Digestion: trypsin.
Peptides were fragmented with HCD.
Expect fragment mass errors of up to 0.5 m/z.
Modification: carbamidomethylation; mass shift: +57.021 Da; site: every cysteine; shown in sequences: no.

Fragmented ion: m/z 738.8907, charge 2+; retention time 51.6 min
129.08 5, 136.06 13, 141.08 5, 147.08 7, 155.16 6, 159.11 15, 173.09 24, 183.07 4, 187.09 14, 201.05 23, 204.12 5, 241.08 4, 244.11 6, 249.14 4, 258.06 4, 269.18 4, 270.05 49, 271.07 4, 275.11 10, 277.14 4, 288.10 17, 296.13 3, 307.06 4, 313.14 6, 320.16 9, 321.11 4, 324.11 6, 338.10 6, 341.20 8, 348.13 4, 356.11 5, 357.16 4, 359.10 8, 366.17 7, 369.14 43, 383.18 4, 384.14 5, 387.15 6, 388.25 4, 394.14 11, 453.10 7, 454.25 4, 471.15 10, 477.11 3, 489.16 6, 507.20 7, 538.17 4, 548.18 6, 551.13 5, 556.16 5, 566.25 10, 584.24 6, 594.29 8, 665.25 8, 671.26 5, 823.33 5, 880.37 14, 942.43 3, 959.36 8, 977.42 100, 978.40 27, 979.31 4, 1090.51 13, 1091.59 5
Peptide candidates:
1) SLSVIPGGTASISCK, secure, 99%
Modifications: only the fixed ones
Calculated mass: 1475.7654 Da
Intensity explained: 61%
Cleavages seen: 12 of 14
Residues whose order the peaks leave open: S1-L2, G8-T9
Peak identities:
y(1) 147.08
y(2) 307.06
y(3) 394.14
y(4) 507.20
y(5) 594.29
y(6) 665.25
y(8) 823.33
y(9) 880.37
y(10) 977.42
y(11) 1090.51
b(2) 201.05
b(3) 288.10
b(4) 387.15
y(1)-H2O 129.08
y(10)-H2O 959.36
b(2)-H2O 183.07
b(3)-H2O 270.05
b(4)-H2O 369.14
a(2) 173.09
a(4) 359.10
y(10) iso1 978.40
y(11) iso1 1091.59